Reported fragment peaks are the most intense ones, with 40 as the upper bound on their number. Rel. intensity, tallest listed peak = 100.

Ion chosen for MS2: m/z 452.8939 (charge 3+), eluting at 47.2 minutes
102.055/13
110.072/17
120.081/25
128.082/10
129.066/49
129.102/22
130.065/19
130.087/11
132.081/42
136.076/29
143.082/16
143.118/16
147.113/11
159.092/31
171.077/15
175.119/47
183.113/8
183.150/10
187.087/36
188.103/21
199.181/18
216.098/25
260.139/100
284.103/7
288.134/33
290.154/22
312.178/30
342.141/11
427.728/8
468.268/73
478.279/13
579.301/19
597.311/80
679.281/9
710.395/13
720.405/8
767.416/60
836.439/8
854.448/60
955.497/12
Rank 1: TWNTSGIEGVHR
Estimated probability: 99%
Alternative assignments: -
Modifications: none | Chemical formula: C58H89N19O19 | Mass error: +1.2 ppm | Intensity explained: 64% | Backbone bonds with an ion: 9 of 11 | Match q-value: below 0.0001 | Order not shown by the fragments: T1-W2, G9-V10
Annotated peaks: 102.055 [Imm-E], 110.072 [Imm-H], 159.092 [Imm-W], 175.119 [y1], 188.103 [NT-CO internal], 216.098 [NT internal], 260.139 [a2], 288.134 [b2], 290.154 [y5-H2O^2], 312.178 [y2], 427.728 [y8^2], 468.268 [y4], 579.301 [y5-H2O], 597.311 [y5], 710.395 [y6], 767.416 [y7], 836.439 [y8-H2O], 854.448 [y8], 955.497 [y9]

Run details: The study asks how loss of mitochondrial tRNA and ribosomal protein genes has reshaped the mitochondrial translation machinery, by comparing proteomes of purified mitochondria, purified chloroplasts and total leaf tissue across flowering plants with different mitochondrial gene content. Two biological replicates were taken per species and sample type. This subset holds the Arabidopsis thaliana purified chloroplast replicates. Sample details: organism: Arabidopsis thaliana; strain: Col-0; material: purified chloroplasts from rosette leaves; time: about 9 weeks after sowing; medium: potting mix, short day (10 h light); extract: PreOmics iST lysis, S-trap tryptic digest. The enzyme used for digestion was trypsin. Instrument: Q Exactive HF (fragmentation by HCD).